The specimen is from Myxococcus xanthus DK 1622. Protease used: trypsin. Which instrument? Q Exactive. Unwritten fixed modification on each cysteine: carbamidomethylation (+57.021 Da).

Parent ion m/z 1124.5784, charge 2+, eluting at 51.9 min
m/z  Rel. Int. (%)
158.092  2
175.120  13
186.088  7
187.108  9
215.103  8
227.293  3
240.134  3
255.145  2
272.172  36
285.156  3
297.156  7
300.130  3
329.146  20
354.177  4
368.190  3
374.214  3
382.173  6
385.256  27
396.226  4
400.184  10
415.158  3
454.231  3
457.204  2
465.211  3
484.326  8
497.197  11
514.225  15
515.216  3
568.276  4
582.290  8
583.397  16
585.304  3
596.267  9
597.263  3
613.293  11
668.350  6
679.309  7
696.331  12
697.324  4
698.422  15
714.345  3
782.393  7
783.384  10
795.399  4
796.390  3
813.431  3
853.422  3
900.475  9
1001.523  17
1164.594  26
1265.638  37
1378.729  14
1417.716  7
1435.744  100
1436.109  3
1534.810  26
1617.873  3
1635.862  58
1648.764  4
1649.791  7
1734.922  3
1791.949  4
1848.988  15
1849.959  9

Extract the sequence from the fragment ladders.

Precursor m/z 1124.5784 at 2+ works out to 2247.142 Da neutral mass.

In the y series, reading runs from the C-terminus and begins at water plus a proton (19.018):
y1 175.120: +156.102 = R
y2 272.172: +97.052 = P
y3 385.256: +113.084 = L/I
y4 484.326: +99.070 = V
y5 583.397: +99.071 = V
y6 698.422: +115.025 = D
y8 900.475: +202.053 = a gap that could be D + S
y9 1001.523: +101.048 = T
y10 1164.594: +163.071 = Y
y11 1265.638: +101.044 = T
y12 1378.729: +113.091 = L/I
y13 1435.744: +57.015 = G
y14 1534.810: +99.066 = V
y15 1635.862: +101.052 = T
y16 1734.922: +99.060 = V
y17 1791.949: +57.027 = G
y18 1848.988: +57.039 = G
From the last y ion to the intact peptide (MH+): 399.16 = a gap (residues unknown)

b series, N-terminal end first, starting from the mass of a proton (1.007):
b2 215.103: +214.096 = a gap that could be D + V
b3 329.146: +114.043 = N
b4 400.184: +71.038 = A
b5 457.204: +57.020 = G
b6 514.225: +57.021 = G
b7 613.293: +99.068 = V
b8 714.345: +101.052 = T

So far the sequence reads [gap 214.096]NAGGVTVGLTYT[gap 202.053]DVVLPR, with masses in place of the unread parts. Any L could be I.

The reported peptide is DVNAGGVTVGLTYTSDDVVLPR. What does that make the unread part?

- DV: calculated 214.095, observed 214.096
- SD: calculated 202.059, observed 202.053
Its calculated mass is 2247.138 Da, and the precursor gives 2247.142.

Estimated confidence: 0.99
Peak annotations: 175.120 -> y1 +R; 272.172 -> y2 +P; 385.256 -> y3 +L; 484.326 -> y4 +V; 583.397 -> y5 +V; 698.422 -> y6 +D; 900.475 -> y8 +SD; 1001.523 -> y9 +T; 1164.594 -> y10 +Y; 1265.638 -> y11 +T; 1378.729 -> y12 +L; 1435.744 -> y13 +G; 1534.810 -> y14 +V; 1635.862 -> y15 +T; 1734.922 -> y16 +V; 1791.949 -> y17 +G; 1848.988 -> y18 +G; 215.103 -> b2 +DV; 329.146 -> b3 +N; 400.184 -> b4 +A; 457.204 -> b5 +G; 514.225 -> b6 +G; 613.293 -> b7 +V; 714.345 -> b8 +T; 158.092 -> y1-NH3; 255.145 -> y2-NH3; 1617.873 -> y15-H2O; 382.173 -> b4-H2O; 497.197 -> b6-NH3; 596.267 -> b7-NH3; 696.331 -> b8-H2O; 697.324 -> b8-NH3; 795.399 -> b9-H2O; 796.390 -> b9-NH3; 1417.716 -> b15-H2O; 187.108 -> a2; 186.088 -> internal NA; 285.156 -> internal VNA; 300.130 -> internal NAGG